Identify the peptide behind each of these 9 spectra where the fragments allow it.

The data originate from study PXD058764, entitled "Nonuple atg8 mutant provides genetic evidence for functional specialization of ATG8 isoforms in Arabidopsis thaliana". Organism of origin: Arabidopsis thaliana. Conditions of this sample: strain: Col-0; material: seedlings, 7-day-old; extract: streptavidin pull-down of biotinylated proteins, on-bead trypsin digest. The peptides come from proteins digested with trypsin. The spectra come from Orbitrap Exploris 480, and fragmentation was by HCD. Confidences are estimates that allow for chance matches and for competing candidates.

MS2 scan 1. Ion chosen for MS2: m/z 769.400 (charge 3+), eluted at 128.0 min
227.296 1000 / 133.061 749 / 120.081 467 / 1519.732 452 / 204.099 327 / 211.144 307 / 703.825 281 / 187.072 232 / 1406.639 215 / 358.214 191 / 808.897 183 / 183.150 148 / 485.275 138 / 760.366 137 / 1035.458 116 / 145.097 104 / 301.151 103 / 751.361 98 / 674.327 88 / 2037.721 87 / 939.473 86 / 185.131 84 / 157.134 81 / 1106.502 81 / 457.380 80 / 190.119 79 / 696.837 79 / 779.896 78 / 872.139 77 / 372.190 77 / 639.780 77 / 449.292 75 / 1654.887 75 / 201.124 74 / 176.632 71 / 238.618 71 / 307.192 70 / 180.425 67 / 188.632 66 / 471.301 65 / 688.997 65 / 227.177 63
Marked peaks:
mz,ion
133.061,y1 +N
204.099,y2 +A
301.151,b3 +TAQ
372.190,b4 +A
485.275,b5 +L
1406.639,b12
703.825,b12(2+)
1519.732,b13 +L
760.366,b13(2+)
808.897,b14(2+) +P
187.072,y2-NH3
751.361,b13-H2O(2+)
145.097,a2
157.134,int AL-CO
183.150,int LP-CO
185.131,int AL
211.144,int LP
227.177,int IL
358.214,int PLF
471.301,int LPLF
120.081,immonium F
Peptide call: TAQALMDFNREELPLFILAN, 90%
Molecular formula: C104H164N26O31S | Specificity: one end was not made by the enzyme

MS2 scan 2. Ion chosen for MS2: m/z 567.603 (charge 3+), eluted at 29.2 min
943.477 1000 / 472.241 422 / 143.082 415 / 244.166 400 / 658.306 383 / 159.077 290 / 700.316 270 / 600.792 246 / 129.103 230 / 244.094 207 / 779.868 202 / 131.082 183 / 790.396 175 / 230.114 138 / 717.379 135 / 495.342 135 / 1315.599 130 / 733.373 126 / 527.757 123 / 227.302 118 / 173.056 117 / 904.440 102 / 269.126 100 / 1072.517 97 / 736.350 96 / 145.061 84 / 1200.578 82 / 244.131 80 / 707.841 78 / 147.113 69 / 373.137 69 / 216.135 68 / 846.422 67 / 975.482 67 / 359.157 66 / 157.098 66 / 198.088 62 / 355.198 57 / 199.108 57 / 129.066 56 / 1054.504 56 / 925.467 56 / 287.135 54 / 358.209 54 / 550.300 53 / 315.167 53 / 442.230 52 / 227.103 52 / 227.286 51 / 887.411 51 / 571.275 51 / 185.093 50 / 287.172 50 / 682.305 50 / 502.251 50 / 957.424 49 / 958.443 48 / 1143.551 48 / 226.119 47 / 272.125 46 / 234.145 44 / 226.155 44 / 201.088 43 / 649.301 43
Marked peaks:
mz,ion
147.113,y1 +K
244.166,y2 +P
502.251,y4 +EE
717.379,y6 +SK
846.422,y7 +E
943.477,y8 +P
472.241,y8(2+)
1072.517,y9 +E
1143.551,y10 +A
1200.578,y11 +G
600.792,y11(2+)
1315.599,y12 +D
658.306,y12(2+)
707.841,y13(2+) +V
736.350,y14(2+) +G
779.868,y15(2+) +S
143.082,b2 +AA
230.114,b3 +S
287.135,b4 +G
129.103,y1-H2O
226.155,y2-H2O
355.198,y3-H2O
925.467,y8-H2O
1054.504,y9-H2O
527.757,y9-H2O(2+)
649.301,y12-H2O(2+)
269.126,b4-H2O
129.066,int GA
131.082,int AS-CO
145.061,int SG
157.098,int GV
159.077,int AS
173.056,int DG
199.108,int EP-CO
201.088,int AE
216.135,int SK
226.119,int SGV-H2O
227.103,int EP
244.094,int DGA
244.131,int SGV
272.125,int GVD
315.167,int ASGV
359.157,int SGVD
373.137,int DGAE
442.230,int PESK
571.275,int PESKE
700.316,int PESKEE
Peptide call: AASGVDGAEPESKEEPK, 99%
Molecular formula: C70H113N19O30 | Specificity: one end was not made by the enzyme

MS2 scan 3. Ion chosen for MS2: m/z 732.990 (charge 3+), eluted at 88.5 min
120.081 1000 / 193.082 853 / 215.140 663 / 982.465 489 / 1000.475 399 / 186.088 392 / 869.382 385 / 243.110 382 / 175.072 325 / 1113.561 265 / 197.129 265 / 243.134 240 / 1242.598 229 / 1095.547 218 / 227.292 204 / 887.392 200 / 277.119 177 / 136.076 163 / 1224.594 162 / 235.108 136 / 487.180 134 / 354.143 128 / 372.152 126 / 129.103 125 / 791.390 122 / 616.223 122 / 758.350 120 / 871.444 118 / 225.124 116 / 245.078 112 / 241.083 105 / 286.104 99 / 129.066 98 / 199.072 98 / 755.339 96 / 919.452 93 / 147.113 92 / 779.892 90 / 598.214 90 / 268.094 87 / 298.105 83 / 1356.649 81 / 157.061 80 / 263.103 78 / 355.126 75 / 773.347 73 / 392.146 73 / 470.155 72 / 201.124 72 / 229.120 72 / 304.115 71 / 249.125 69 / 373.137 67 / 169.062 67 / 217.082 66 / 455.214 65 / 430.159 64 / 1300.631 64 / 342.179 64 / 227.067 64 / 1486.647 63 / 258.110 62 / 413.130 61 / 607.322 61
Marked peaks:
mz,ion
193.082,y2 +SS
243.134,b2 +EI
773.347,b6
887.392,b7 +N
1000.475,b8 +L
1113.561,b9 +L
1242.598,b10 +E
1356.649,b12 +GG
175.072,y2-H2O
304.115,y3-H2O
225.124,b2-H2O
455.214,b4-H2O
755.339,b6-H2O
869.382,b7-H2O
982.465,b8-H2O
1095.547,b9-H2O
1224.594,b10-H2O
215.140,a2
186.088,int GQ
199.072,int ES-H2O
217.082,int ES
227.067,int ED-H2O
235.108,int DF-CO
243.110,int GGQ
245.078,int ED
249.125,int FE-CO
258.110,int QE
263.103,int DF
277.119,int FE
355.126,int QED-H2O
372.152,int EGGQ
373.137,int QED
392.146,int EDF
430.159,int GQED
120.081,immonium F
136.076,immonium Y
Peptide call: EIETYHNLLEGGQEDFESS, 90%
Molecular formula: C94H137N23O38 | Specificity: one end was not made by the enzyme

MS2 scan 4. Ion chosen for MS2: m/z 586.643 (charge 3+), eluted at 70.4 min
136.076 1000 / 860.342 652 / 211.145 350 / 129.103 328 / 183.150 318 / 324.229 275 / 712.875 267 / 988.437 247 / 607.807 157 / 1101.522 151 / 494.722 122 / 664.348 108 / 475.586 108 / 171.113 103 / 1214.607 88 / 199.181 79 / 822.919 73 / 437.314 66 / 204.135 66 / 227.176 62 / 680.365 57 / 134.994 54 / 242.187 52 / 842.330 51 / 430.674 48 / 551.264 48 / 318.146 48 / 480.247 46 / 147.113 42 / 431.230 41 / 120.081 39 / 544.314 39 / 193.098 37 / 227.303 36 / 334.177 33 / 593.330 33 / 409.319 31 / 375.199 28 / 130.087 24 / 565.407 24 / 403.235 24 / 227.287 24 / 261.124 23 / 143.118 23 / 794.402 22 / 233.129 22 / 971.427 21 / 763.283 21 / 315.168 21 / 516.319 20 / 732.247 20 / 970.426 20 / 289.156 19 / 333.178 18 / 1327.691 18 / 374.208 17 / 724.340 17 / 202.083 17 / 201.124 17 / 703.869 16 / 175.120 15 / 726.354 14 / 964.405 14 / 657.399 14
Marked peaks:
mz,ion
175.120,y1 +R
1101.522,y9
551.264,y9(2+)
1214.607,y10 +L
607.807,y10(2+)
1327.691,y11 +I
664.348,y11(2+)
822.919,y14(2+) +VM[Oxidation]A
431.230,b4
544.314,b5 +I
657.399,b6 +L
403.235,a4
516.319,a5
Peptide call: LVM[Oxidation]AILR[Deamidated]HESSESLR, 35%

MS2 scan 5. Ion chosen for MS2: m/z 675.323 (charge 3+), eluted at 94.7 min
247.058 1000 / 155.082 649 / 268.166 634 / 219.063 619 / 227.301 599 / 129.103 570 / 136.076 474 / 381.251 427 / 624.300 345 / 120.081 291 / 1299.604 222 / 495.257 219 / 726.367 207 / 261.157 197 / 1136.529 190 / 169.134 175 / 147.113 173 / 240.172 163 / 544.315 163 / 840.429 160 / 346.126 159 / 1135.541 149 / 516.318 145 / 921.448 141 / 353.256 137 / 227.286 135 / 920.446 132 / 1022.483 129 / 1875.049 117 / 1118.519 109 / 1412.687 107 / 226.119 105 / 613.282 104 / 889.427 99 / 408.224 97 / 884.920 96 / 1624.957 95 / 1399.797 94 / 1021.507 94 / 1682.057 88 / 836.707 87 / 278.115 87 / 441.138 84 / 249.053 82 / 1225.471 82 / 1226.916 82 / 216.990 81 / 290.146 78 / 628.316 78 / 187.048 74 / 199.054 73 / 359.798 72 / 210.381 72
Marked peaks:
mz,ion
147.113,y1 +K
261.157,y2 +N
408.224,y3 +F
495.257,y4 +S
624.300,y5 +E
920.446,y8 +NT[Dehydrated]V
1021.507,y9 +T
1135.541,y10 +N
247.058,b2 +C[Methylthio]P
346.126,b3 +V
613.282,b6 +PGI
726.367,b7 +L
889.427,b8 +Y
129.103,y1-H2O
1118.519,y10-NH3
219.063,a2
155.082,int PG
268.166,int PGI
278.115,int YN
381.251,int PGIL
544.315,int PGILY
120.081,immonium F
136.076,immonium Y
921.448,y8 M+1
Peptide call: C[Methylthio]PVPGILYNTNT[Dehydrated]VESFNK, 75%; else C[Methylthio]PVPGILYNT[Dehydrated]NTVESFNK, 15%

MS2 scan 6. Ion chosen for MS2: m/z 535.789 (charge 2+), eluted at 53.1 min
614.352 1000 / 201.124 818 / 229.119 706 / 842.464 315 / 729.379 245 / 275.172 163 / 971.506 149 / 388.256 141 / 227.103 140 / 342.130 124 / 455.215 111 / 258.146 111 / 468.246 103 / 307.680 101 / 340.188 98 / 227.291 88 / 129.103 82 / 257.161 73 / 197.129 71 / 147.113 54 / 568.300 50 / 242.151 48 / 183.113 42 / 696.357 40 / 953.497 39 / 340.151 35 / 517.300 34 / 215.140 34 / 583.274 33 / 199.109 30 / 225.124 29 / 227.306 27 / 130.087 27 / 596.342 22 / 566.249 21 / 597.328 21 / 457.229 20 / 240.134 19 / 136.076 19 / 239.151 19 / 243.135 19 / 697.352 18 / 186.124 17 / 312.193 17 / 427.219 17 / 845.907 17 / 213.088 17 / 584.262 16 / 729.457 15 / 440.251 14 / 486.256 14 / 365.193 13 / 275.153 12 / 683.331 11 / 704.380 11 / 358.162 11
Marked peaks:
mz,ion
147.113,y1 +K
275.172,y2 +Q
388.256,y3 +I
517.300,y4 +E
614.352,y5 +P
307.680,y5(2+)
729.379,y6 +D
365.193,y6(2+)
842.464,y7 +L
971.506,y8 +E
486.256,y8(2+)
229.119,b2 +VE
457.229,b4 +LD
683.331,b6 +PE
129.103,y1-H2O
130.087,y1-NH3
257.161,y2-H2O
258.146,y2-NH3
596.342,y5-H2O
597.328,y5-NH3
953.497,y8-H2O
201.124,a2
199.109,int PE-CO
213.088,int DP
215.140,int EL-CO
225.124,int EL-H2O
227.103,int PE
242.151,int IQ
243.135,int EL
340.151,int ELD-H2O
340.188,int PEI
342.130,int DPE
358.162,int ELD
455.215,int ELDP
468.246,int PEIQ
Peptide call: VELDPEIQK, 50%; else VEIDPEIQK, 50%

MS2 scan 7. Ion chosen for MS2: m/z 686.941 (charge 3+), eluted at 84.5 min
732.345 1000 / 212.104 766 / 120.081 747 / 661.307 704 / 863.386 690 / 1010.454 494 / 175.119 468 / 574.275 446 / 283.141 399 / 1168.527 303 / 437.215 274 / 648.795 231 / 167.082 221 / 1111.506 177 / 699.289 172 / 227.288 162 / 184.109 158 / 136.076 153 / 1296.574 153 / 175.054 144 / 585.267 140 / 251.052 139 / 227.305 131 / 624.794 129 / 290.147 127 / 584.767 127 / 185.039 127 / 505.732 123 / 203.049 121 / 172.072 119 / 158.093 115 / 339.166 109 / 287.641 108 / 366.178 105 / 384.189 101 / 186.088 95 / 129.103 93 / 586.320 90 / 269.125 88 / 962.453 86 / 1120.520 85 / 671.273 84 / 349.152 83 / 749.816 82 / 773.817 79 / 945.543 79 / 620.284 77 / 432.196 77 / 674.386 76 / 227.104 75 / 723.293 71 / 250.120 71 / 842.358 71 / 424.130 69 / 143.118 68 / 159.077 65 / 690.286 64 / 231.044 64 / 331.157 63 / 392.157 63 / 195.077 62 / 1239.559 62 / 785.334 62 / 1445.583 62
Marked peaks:
mz,ion
175.119,y1 +R
290.147,y2 +D
437.215,y3 +F
574.275,y4 +H
287.641,y4(2+)
661.307,y5 +S
331.157,y5(2+)
732.345,y6 +A
863.386,y7 +M
432.196,y7(2+)
962.453,y8 +V
1120.520,y10 +GT
624.794,y12(2+) +GA
699.289,y13(2+) +C[Methylthio]
749.816,y14(2+) +T
785.334,y15(2+) +A
842.358,y16(2+) +N
158.093,y1-NH3
690.286,y13-H2O(2+)
251.052,a2
159.077,int GT
184.109,int PN-CO
186.088,int NA
212.104,int PN
283.141,int PNA
384.189,int PNAT
120.081,immonium F
Peptide call: EC[Methylthio]PNATC[Methylthio]GAGTVMASHFDR, 75%

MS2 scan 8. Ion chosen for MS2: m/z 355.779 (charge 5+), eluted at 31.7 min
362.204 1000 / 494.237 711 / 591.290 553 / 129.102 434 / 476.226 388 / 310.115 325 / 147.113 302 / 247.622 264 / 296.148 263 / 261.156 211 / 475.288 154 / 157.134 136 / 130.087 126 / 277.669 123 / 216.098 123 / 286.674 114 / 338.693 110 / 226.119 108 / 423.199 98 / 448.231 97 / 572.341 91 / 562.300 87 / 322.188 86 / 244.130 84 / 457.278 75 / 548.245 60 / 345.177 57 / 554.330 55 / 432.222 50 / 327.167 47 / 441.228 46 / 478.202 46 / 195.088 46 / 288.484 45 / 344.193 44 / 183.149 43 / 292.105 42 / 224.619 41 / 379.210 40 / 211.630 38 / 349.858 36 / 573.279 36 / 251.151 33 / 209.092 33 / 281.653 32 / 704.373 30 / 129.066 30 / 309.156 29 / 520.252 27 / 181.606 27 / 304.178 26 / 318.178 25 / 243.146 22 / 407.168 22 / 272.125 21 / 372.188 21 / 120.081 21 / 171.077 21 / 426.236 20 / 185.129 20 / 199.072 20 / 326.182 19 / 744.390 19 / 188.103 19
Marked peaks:
mz,ion
147.113,y1 +K
362.204,y3 +SQ
181.606,y3(2+)
475.288,y4 +I
572.341,y5 +P
286.674,y5(2+)
129.102,y1-H2O
130.087,y1-NH3
344.193,y3-H2O
345.177,y3-NH3
457.278,y4-H2O
554.330,y5-H2O
277.669,y5-H2O(2+)
188.103,int SQ-CO
216.098,int SQ
426.236,int PISQ
Peptide call: KYAMGYDELMPISQK picked at isotope +1, 80%

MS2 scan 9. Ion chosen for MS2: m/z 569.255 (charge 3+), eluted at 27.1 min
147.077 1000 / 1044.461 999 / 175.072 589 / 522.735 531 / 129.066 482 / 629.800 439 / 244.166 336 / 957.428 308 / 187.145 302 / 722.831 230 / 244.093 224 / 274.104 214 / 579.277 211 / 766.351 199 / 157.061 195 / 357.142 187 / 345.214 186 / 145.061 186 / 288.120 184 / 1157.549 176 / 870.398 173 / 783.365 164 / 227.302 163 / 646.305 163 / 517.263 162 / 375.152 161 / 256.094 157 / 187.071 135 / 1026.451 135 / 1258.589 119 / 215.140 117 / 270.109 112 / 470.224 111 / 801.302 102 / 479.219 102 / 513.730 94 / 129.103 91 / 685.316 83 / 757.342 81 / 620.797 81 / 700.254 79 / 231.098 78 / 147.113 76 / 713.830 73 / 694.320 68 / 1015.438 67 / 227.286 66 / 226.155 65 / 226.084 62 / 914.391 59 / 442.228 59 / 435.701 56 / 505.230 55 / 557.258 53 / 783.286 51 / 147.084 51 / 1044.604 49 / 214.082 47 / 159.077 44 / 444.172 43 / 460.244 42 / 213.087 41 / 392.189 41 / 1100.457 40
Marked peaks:
mz,ion
147.113,y1 +K
244.166,y2 +P
345.214,y3 +T
460.244,y4 +D
517.263,y5 +G
646.305,y6 +E
783.365,y7 +H
392.189,y7(2+)
870.398,y8 +S
435.701,y8(2+)
957.428,y9 +S
479.219,y9(2+)
1044.461,y10 +S
522.735,y10(2+)
1157.549,y11 +I
579.277,y11(2+)
1258.589,y12 +T
629.800,y12(2+)
694.320,y13(2+) +E
722.831,y14(2+) +G
766.351,y15(2+) +S
175.072,b2 +SS
129.103,y1-H2O
226.155,y2-H2O
442.228,y4-H2O
1026.451,y10-H2O
513.730,y10-H2O(2+)
620.797,y12-H2O(2+)
685.316,y13-H2O(2+)
713.830,y14-H2O(2+)
757.342,y15-H2O(2+)
157.061,b2-H2O
244.093,b3-H2O
147.077,a2
145.061,int SG
159.077,int GE-CO
187.071,int GE
187.145,int TI-CO
213.087,int ET-H2O
215.140,int TI
231.098,int ET
256.094,int SGE-H2O
270.109,int GET-H2O
274.104,int SGE
288.120,int GET
375.152,int SGET
Peptide call: SSSGETISSSHEGDTPK, 99%
Molecular formula: C67H108N20O32 | Specificity: one end was not made by the enzyme